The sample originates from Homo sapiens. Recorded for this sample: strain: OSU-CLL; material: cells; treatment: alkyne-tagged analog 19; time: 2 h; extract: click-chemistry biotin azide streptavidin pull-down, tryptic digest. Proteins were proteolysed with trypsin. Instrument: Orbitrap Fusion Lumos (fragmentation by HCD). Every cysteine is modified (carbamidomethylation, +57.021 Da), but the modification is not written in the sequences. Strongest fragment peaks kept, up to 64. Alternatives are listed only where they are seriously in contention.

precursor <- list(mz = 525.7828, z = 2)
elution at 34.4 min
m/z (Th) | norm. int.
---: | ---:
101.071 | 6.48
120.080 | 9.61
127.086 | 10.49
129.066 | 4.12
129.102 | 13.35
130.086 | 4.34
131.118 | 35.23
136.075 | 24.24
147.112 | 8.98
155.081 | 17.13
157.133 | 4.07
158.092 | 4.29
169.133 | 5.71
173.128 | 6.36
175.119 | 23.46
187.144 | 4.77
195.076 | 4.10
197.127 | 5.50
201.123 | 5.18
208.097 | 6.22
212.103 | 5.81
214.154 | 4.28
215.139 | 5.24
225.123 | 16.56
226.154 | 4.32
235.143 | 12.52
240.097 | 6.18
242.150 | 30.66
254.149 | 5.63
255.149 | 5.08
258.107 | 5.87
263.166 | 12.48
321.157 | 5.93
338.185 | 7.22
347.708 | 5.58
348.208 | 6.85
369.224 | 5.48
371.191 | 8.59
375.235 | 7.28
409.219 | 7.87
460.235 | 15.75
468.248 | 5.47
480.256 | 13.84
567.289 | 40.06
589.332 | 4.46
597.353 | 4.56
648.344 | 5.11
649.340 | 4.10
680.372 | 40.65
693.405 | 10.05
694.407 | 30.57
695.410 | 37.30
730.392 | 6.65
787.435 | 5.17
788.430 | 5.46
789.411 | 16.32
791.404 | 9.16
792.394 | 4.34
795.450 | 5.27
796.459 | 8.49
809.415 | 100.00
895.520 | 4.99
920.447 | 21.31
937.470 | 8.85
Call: LQELSAAYR
Estimated confidence: almost certain, 99%
Modifications: none; Monoisotopic mass: 1049.5506 Da; Bonds covered: 8 of 8; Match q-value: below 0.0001; Species: Homo sapiens; Stretches of unproven order: none
Fragment annotation:
- 101.071: imm. Q
- 136.075: imm. Y
- 158.092: y1-17
- 173.128: internal LS-28
- 175.119: y1
- 201.123: internal LS
- 214.154: a2
- 225.123: b2-17
- 240.097: internal QE-18
- 242.150: b2
- 258.107: internal QE
- 321.157: y2-17
- 338.185: y2
- 371.191: b3
- 409.219: y3
- 460.235: y8-18^2+
- 480.256: y4
- 567.289: y5
- 680.372: y6
- 791.404: y7-18
- 792.394: y7-17
- 809.415: y7
- 920.447: y8-17
- 937.470: y8